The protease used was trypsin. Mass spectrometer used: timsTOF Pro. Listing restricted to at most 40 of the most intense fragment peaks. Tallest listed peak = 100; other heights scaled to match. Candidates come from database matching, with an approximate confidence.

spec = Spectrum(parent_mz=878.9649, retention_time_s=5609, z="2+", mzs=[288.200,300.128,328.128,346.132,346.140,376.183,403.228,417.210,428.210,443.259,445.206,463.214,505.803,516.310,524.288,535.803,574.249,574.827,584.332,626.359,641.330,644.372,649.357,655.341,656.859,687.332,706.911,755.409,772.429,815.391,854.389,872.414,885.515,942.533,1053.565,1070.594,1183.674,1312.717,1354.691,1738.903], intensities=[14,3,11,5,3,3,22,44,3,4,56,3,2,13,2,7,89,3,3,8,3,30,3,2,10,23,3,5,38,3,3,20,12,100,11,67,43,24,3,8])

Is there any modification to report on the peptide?
Yes, it is modified: cyclisation to pyroglutamate on the N-terminus.

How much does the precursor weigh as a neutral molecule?
Using (m/z − 1.00728) × 2, the mass is 1755.915 Da.

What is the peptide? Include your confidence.
1. [Gln->pyro-Glu]-QSFVELQGLQQLDLR (0.99)

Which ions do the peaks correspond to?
{"288.200": "y2", "403.228": "y3", "516.310": "y4", "644.372": "y5", "772.429": "y6", "885.515": "y7", "443.259": "y7^2", "942.533": "y8", "1070.594": "y9", "535.803": "y9^2", "1183.674": "y10", "1312.717": "y11", "656.859": "y11^2", "346.140": "b3", "445.206": "b4", "574.249": "b5", "687.332": "b6", "815.391": "b7", "872.414": "b8", "1354.691": "b12", "626.359": "y5-H2O", "755.409": "y6-NH3", "1053.565": "y9-NH3", "328.128": "b3-H2O", "417.210": "a4", "376.183": "internal-FVE", "428.210": "internal-ELQG", "463.214": "internal-SFVE"}